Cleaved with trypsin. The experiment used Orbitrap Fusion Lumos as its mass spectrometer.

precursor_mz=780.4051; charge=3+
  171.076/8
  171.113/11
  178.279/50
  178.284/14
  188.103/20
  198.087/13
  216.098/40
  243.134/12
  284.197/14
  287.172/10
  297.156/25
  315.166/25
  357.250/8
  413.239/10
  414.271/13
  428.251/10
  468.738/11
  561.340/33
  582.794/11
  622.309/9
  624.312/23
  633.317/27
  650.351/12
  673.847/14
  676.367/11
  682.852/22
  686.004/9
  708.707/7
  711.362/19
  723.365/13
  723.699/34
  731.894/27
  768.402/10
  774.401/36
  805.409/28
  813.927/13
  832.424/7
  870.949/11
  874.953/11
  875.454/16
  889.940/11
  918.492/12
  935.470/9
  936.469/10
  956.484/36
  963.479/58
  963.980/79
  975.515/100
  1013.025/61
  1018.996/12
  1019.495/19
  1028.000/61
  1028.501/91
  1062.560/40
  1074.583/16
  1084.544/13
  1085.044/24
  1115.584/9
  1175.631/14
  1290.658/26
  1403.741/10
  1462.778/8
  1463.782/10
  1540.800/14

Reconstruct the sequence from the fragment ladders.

The precursor ion (m/z 780.4051, charge 3+) has a neutral mass of 2338.193 Da.

y fragments, read from the C-terminus, starting with one water and one proton (19.018):
y 357.250: +338.232 = residues left unassigned
y 414.271: +57.021 = G
y 561.340: +147.069 = F
y 676.367: +115.027 = D
y 805.409: +129.042 = E
y 918.492: +113.083 = L/I
y 975.515: +57.023 = G
y 1074.583: +99.068 = V
y 1175.631: +101.048 = T
y 1290.658: +115.027 = D
y 1403.741: +113.083 = L/I
y 1540.800: +137.059 = H
Difference between MH+ and the last y ion: 798.40 = residues left unassigned

b ions read from the N-terminal end; the starting point is a proton (1.007):
b2 216.098: +215.091 = a gap that fits N + T, or Q + S (order open)
b3 315.166: +99.068 = V
b4 428.251: +113.085 = L/I
b 936.469: +508.218 = residues left unassigned

Given the precursor mass, the b ion at 428.251 and the y ion at 1540.800 break bonds that are 371.16 apart: residues left unassigned

That gives [215.091]VL[371.16]HLDTVGLEDFG[338.232]; these steps do not settle the rest. Each L may be isoleucine.

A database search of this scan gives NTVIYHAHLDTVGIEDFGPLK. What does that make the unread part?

- NT: calculated 215.091, observed 215.091
- YHA: calculated 371.159, observed 371.16
- PLK: calculated 338.232, observed 338.232
Peptide mass: 2338.196 Da (calculated).

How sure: very high, 99%
Fragment matches:
mz,ion
975.515,y9
963.980,b17²⁺ isotope
1013.025,y18²⁺
963.479,b17²⁺
1062.560,y19²⁺
216.098,b2
774.401,parent-H2O³⁺
956.484,y17²⁺
561.340,y5
805.409,y7
633.317,b11²⁺
1290.658,y12
315.166,b3
297.156,b3-H2O
624.312,b11-H2O²⁺
682.852,b12²⁺
188.103,a2
711.362,b13²⁺
1074.583,y10
875.454,y16²⁺ isotope
1540.800,y14
673.847,b12-H2O²⁺
1175.631,y11
414.271,y4
198.087,b2-H2O
918.492,y8
243.134,internal-IE
468.738,b8²⁺
582.794,b10²⁺
676.367,y6
874.953,y16²⁺
171.113,internal-GI
889.940,b16²⁺
936.469,b8
287.172,a3
1403.741,y13
428.251,b4
357.250,y3
708.707,y19³⁺
832.424,b15²⁺